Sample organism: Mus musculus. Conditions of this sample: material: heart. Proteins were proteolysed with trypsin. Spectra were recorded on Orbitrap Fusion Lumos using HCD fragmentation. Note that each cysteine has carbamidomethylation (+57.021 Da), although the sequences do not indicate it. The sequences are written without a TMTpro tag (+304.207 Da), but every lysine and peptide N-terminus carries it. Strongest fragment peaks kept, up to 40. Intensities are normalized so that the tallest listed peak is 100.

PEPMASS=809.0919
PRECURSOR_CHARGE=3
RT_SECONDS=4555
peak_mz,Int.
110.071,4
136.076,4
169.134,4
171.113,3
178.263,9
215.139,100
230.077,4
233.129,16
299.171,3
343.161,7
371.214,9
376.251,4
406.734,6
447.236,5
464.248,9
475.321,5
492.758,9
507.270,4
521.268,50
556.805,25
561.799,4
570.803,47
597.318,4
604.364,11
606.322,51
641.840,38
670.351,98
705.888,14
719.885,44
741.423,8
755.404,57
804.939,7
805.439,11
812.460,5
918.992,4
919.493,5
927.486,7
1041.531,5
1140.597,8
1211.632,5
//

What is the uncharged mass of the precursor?
Using (m/z − 1.00728) × 3, the mass is 2424.254 Da.

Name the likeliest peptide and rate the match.
1) AVEHADGGVAAGVAVLDNPYPV (very likely, 90%)

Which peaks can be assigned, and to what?
110.071 [imm. H], 136.076 [imm. Y], 171.113 [int. VA], 215.139 [y2], 230.077 [int. DN], 299.171 [int. GVAA], 343.161 [int. LDN], 371.214 [b4++], 376.251 [b1], 406.734 [b5++], 464.248 [b6++], 475.321 [b2], 492.758 [b7++], 521.268 [b8++], 561.799 [b9-H2O++], 570.803 [b9++], 597.318 [b10-H2O++], 604.364 [b3], 606.322 [b10++], 641.840 [b11++], 670.351 [b12++], 719.885 [b13++], 741.423 [b4], 755.404 [b14++], 804.939 [b15++], 805.439 [b15++ isotope], 812.460 [b5], 918.992 [b17++], 919.493 [b17++ isotope], 927.486 [b6], 1041.531 [b8], 1140.597 [b9], 1211.632 [b10]

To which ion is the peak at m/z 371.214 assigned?
m/z 371.214 corresponds to b4++, i.e. the first 4 residues (AVEH), charge 2+.